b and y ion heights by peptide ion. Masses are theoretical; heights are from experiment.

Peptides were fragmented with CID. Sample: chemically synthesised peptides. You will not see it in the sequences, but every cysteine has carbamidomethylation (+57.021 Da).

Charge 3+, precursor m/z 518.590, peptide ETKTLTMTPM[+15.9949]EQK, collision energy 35
1279.591|0.3 (b11),
1003.513|0.3 (b9),
906.460|7.0 (b8),
880.390|4.6 (y7),
805.412|5.8 (b7),
749.350|23.9 (y6),
712.860|16.4 (y12²⁺),
704.328|7.6 (b12²⁺),
674.372|3.9 (b6),
662.336|5.0 (y11²⁺),
648.302|100.0 (y5),
640.299|6.2 (b11²⁺),
598.289|0.8 (y10²⁺),
575.778|3.5 (b10²⁺),
573.324|1.5 (b5),
551.249|4.0 (y4),
502.260|12.0 (b9²⁺),
491.223|25.7 (y8²⁺),
460.240|3.1 (b4),
453.734|31.5 (b8²⁺),
440.699|20.8 (y7²⁺),
404.214|8.0 (y3),
403.210|8.5 (b7²⁺),
375.179|31.7 (y6²⁺),
359.193|1.1 (b3),
337.690|1.6 (b6²⁺),
324.655|40.9 (y5²⁺),
287.166|1.1 (b5²⁺),
276.128|3.9 (y4²⁺),
275.171|8.0 (y2),
231.098|0.3 (b2),
180.100|0.4 (b3²⁺),
147.113|1.3 (y1)

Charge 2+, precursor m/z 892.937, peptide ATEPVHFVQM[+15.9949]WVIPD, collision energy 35
1554.777|81.7 (b13),
1483.740|0.3 (y12),
1441.693|20.4 (b12),
1386.688|0.1 (y11),
1342.625|0.6 (b11),
1287.619|0.3 (y10),
1156.546|6.0 (b10),
1150.560|0.6 (y9),
1009.510|2.8 (b9),
1003.492|1.8 (y8),
881.452|3.1 (b8),
857.419|6.2 (y14²⁺),
826.419|22.7 (b14²⁺),
782.383|2.3 (b7),
777.892|100.0 (b13²⁺),
776.365|5.8 (y6),
742.374|6.6 (y12²⁺),
721.350|41.4 (b12²⁺),
671.816|18.9 (b11²⁺),
644.313|0.4 (y10²⁺),
635.315|3.9 (b6),
629.329|2.6 (y5),
505.259|1.0 (b9²⁺),
498.256|4.8 (b5),
443.250|0.3 (y4),
441.229|1.8 (b8²⁺),
399.187|0.9 (b4),
344.182|8.1 (y3),
302.135|0.3 (b3)

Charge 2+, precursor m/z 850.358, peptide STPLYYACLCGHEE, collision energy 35
1552.656|0.1 (b13),
1511.629|1.9 (y12),
1423.613|0.9 (b12),
1414.577|0.6 (y11),
1301.493|8.8 (y10),
1286.554|0.7 (b11),
1229.533|2.8 (b10),
1138.429|18.7 (y9),
1069.502|2.3 (b9),
975.366|13.2 (y8),
956.418|1.1 (b8),
904.329|11.8 (y7),
806.842|0.7 (y13²⁺),
796.388|1.8 (b7),
776.832|4.4 (b13²⁺),
756.318|100.0 (y12²⁺),
744.298|4.3 (y6),
725.350|1.6 (b6),
712.310|0.5 (b12²⁺),
707.792|3.7 (y11²⁺),
651.250|0.7 (y10²⁺),
631.214|8.1 (y5),
569.718|0.1 (y9²⁺),
562.287|2.5 (b5),
488.187|0.1 (y8²⁺),
471.183|3.7 (y4),
414.162|1.2 (y3),
399.224|1.3 (b4),
286.140|0.1 (b3),
277.103|0.3 (y2)

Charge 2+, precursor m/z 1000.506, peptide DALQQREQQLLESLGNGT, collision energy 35
1823.925|0.4 (b16),
1813.940|0.1 (y16),
1709.882|5.5 (b15),
1700.856|0.4 (y15),
1652.860|34.2 (b14),
1572.798|2.6 (y14),
1539.776|22.7 (b13),
1452.744|97.8 (b12),
1444.739|4.9 (y13),
1323.702|100.0 (b11),
1288.638|2.3 (y12),
1210.617|67.2 (b10),
1159.595|5.1 (y11),
1097.533|38.1 (b9),
1031.537|8.4 (y10),
969.475|29.6 (b8),
942.992|3.5 (y17²⁺),
940.977|72.9 (b17²⁺),
912.466|30.2 (b16²⁺),
907.474|5.3 (y16²⁺),
903.478|27.8 (y9),
855.444|25.3 (b15²⁺),
850.932|7.0 (y15²⁺),
841.416|16.4 (b7),
826.934|11.8 (b14²⁺),
790.394|25.9 (y8),
786.902|1.6 (y14²⁺),
770.392|22.2 (b13²⁺),
726.876|15.5 (b12²⁺),
722.873|0.4 (y13²⁺),
712.374|9.1 (b6),
677.310|25.0 (y7),
662.354|20.2 (b11²⁺),
605.812|14.6 (b10²⁺),
556.273|1.7 (b5),
549.270|5.7 (b9²⁺),
548.267|24.5 (y6),
461.235|6.9 (y5),
428.214|1.0 (b4),
348.151|1.7 (y4),
300.155|0.4 (b3),
291.130|0.2 (y3)

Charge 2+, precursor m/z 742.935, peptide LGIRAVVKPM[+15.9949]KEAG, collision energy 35
1209.750|0.5 (b11),
1081.655|5.1 (b10),
1045.571|3.2 (y10),
974.534|2.0 (y9),
934.620|1.8 (b9),
875.466|4.6 (y8),
837.567|100.0 (b8),
776.397|13.6 (y7),
709.472|32.5 (b7),
705.419|72.7 (b13²⁺),
686.392|2.3 (y13²⁺),
669.900|37.9 (b12²⁺),
657.882|1.6 (y12²⁺),
648.302|47.2 (y6),
610.404|13.2 (b6),
605.379|36.6 (b11²⁺),
601.340|2.1 (y11²⁺),
551.249|5.8 (y5),
541.331|3.6 (b10²⁺),
523.289|1.2 (y10²⁺),
511.335|6.4 (b5),
467.813|1.8 (b9²⁺),
440.298|6.8 (b4),
438.236|3.7 (y8²⁺),
404.214|8.2 (y4),
355.240|2.7 (b7²⁺),
284.197|1.2 (b3),
276.119|1.1 (y3)

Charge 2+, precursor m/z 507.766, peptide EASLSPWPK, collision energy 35
885.483|1.5 (y8),
868.420|2.1 (b8),
814.446|11.3 (y7),
771.367|5.2 (b7),
727.414|4.2 (y6),
614.330|100.0 (y5),
585.288|0.8 (b6),
527.298|56.5 (y4),
488.235|4.5 (b5),
443.245|2.8 (y8²⁺),
430.245|4.4 (y3),
407.727|7.4 (y7²⁺),
401.203|3.4 (b4),
364.211|1.6 (y6²⁺),
288.119|2.8 (b3),
264.152|0.1 (y4²⁺),
244.166|30.2 (y2),
201.087|4.7 (b2),
147.113|0.8 (y1)

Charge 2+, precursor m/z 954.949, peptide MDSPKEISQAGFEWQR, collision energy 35
1777.850|0.1 (y15),
1734.779|2.4 (b15),
1662.823|0.2 (y14),
1606.721|1.3 (b14),
1575.791|1.9 (y13),
1478.739|2.4 (y12),
1420.641|5.1 (b13),
1350.644|21.7 (y11),
1291.599|2.6 (b12),
1221.601|30.3 (y10),
1144.530|2.0 (b11),
1108.517|60.7 (y9),
1087.509|8.8 (b10),
1021.485|11.6 (y8),
1016.472|4.9 (b9),
893.426|25.3 (y7),
889.429|4.5 (y15²⁺),
888.413|3.9 (b8),
867.893|0.4 (b15²⁺),
831.915|100.0 (y14²⁺),
822.389|32.4 (y6),
801.381|16.6 (b7),
788.399|52.4 (y13²⁺),
765.368|6.9 (y5),
739.873|15.5 (y12²⁺),
688.297|7.5 (b6),
646.303|0.2 (b12²⁺),
618.299|8.0 (y4),
611.304|0.4 (y10²⁺),
559.254|1.6 (b5),
544.258|0.2 (b10²⁺),
511.246|0.4 (y8²⁺),
489.257|10.4 (y3),
431.159|0.4 (b4),
334.107|0.4 (b3),
303.178|1.2 (y2)

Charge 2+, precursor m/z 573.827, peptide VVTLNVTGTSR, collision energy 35
1047.579|1.3 (y10),
972.536|1.4 (b10),
948.511|100.0 (y9),
885.504|5.4 (b9),
847.463|22.1 (y8),
784.456|2.5 (b8),
734.379|70.8 (y7),
727.435|16.6 (b7),
626.387|24.9 (b6),
620.336|26.9 (y6),
527.319|13.0 (b5),
524.293|6.0 (y10²⁺),
521.268|69.4 (y5),
474.759|44.8 (y9²⁺),
424.235|0.6 (y8²⁺),
420.220|39.9 (y4),
413.276|8.9 (b4),
367.693|3.2 (y7²⁺),
363.199|7.8 (y3),
310.672|0.1 (y6²⁺),
300.192|11.6 (b3),
262.151|6.9 (y2),
261.138|0.3 (y5²⁺),
199.144|15.2 (b2),
175.119|1.1 (y1)

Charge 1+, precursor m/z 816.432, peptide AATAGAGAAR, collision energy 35
745.395|47.5 (y9),
674.358|62.0 (y8),
642.321|67.6 (b9),
573.310|90.8 (y7),
571.283|79.9 (b8),
502.273|100.0 (y6),
500.246|51.0 (b7),
445.252|51.7 (y5),
443.225|19.7 (b6),
374.215|47.7 (y4),
372.188|29.4 (b5),
317.193|13.2 (y3),
315.166|2.2 (b4),
246.156|6.7 (y2),
244.129|6.8 (b3)